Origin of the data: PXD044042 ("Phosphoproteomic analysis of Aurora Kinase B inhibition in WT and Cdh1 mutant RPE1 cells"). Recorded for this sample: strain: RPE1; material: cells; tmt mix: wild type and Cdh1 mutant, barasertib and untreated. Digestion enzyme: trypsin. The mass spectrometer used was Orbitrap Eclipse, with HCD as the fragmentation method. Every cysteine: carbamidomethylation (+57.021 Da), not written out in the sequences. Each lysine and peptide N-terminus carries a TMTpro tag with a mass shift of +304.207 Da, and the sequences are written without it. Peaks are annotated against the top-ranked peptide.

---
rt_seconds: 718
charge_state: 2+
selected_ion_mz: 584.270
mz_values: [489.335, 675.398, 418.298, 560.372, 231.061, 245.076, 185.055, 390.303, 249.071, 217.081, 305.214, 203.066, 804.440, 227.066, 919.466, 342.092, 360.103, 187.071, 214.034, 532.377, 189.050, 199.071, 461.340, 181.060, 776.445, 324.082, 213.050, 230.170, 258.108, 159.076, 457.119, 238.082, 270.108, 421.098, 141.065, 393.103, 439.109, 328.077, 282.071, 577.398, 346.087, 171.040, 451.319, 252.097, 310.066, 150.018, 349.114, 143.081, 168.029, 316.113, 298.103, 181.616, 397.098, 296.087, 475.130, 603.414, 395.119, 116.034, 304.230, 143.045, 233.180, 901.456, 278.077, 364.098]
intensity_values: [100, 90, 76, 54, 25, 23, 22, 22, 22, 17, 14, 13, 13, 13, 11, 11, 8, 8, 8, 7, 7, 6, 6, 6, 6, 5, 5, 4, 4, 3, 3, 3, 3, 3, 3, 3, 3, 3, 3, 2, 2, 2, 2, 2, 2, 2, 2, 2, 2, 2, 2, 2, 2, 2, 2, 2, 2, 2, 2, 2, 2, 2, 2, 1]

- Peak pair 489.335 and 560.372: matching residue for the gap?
  The difference is 71.037, which corresponds to alanine (A), residue mass 71.037.

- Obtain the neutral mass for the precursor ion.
  Taking the proton mass 1.00728 off the m/z and then multiplying by 2 gives 1166.525 Da.

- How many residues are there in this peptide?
  Residues: 8.

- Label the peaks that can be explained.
  y2 +DD (249.07); y3 +D (364.10); b1 +L (418.30); b2 +A (489.34); b3 +A (560.37); b4 +D (675.40); b5 +E (804.44); b6 +D (919.47); y1-H2O (116.03); y2-H2O (231.06); y3-H2O (346.09); y4-H2O (475.13); b6-H2O (901.46); a1 (390.30); a2 (461.34); a3 (532.38); a5 (776.45); int AA (143.08); int AD-CO (159.08); int AD (187.07); int DE-CO (217.08); int DE-H2O (227.07); int DE (245.08); int AAD (258.11); int ADE-H2O (298.10); int ADE (316.11); int DED-H2O (342.09); int DED (360.10); whole tag (305.21)

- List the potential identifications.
  LAADEDDD (prob. 0.99)